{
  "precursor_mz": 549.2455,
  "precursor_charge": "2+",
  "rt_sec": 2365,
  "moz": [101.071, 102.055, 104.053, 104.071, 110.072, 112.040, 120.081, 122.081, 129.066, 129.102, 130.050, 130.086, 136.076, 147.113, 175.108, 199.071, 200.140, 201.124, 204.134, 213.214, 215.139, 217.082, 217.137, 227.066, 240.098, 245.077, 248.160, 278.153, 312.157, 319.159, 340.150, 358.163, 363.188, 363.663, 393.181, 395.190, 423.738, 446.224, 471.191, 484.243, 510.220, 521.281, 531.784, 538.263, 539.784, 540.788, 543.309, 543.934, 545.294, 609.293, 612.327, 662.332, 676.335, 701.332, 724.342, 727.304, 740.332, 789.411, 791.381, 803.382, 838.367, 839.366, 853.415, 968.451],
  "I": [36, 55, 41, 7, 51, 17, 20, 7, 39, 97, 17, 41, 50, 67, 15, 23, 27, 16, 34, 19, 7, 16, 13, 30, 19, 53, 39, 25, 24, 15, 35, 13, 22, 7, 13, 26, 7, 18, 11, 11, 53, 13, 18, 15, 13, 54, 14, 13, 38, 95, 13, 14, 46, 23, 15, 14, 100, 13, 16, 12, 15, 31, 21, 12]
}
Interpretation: EDIMVM[Oxidation]DTK (99%)
Molecular formula: C44H76N10O18S2; Calculated mass: 1096.4780 Da; Precursor mass error: -1.5 ppm; Intensity explained: 52%; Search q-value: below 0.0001; Neutral mass: 1096.476 Da; Order not fixed by the main ion series: none
Fragment matches: a1 = 102.055, imm M = 104.053, y1-H2O = 129.102, y1-NH3 = 130.086, y1 = 147.113, a2 = 217.082, b2-H2O = 227.066, b2 = 245.077, y2 = 248.160, b3-H2O = 340.150, b3 = 358.163, y3 = 363.188, y4-CH4SO = 446.224, b4-H2O = 471.191, y4 = 510.220, y5-CH4SO = 545.294, y5 = 609.293, y6-CH4SO = 676.335, y6 = 740.332, y7 = 853.415, y8 = 968.451

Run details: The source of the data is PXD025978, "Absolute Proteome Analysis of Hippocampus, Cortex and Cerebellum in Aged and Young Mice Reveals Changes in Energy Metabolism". Organism: Mus musculus. Proteins were digested with trypsin. Fragmentation: HCD; instrument: Q Exactive HF.